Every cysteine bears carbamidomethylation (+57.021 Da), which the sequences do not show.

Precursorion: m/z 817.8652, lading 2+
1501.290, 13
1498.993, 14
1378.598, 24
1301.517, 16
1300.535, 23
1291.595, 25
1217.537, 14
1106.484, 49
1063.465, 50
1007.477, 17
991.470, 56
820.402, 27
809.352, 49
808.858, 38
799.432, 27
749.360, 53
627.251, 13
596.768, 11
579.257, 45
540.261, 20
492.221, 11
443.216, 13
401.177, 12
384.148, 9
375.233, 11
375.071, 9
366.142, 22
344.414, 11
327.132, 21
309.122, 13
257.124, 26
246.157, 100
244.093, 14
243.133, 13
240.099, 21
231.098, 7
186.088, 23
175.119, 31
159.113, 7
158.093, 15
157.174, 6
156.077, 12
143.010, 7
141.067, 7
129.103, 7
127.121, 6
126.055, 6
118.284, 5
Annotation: 158.093: a2, 175.119: y1, 186.088: b2, 240.099: b3-NH3, 244.093: internal QD, 246.157: y2, 257.124: b3, 327.132: b4-NH3, 384.148: b5-NH3, 401.177: b5, 492.221: y4, 579.257: y5, 749.360: y7, 808.858: precursor-H2O^2+, 809.352: precursor-NH3^2+, 820.402: y8, 991.470: y10, 1106.484: y11, 1217.537: y12-NH3, 1291.595: y13, 1378.598: y14
Candidate peptides:
1. QGASGQDGNAGLSMDAR	99%
Modifications: none
Theoretical neutral mass: 1633.7114 Da
Explained intensity: 64%
Cleavages seen: 12 of 16
Measured neutral mass: 1633.716 Da
Stretches of unproven order: Q1-G2, G8-N9, G11-L12, M14-D15

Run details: The protease used was trypsin. The fragments were produced by HCD.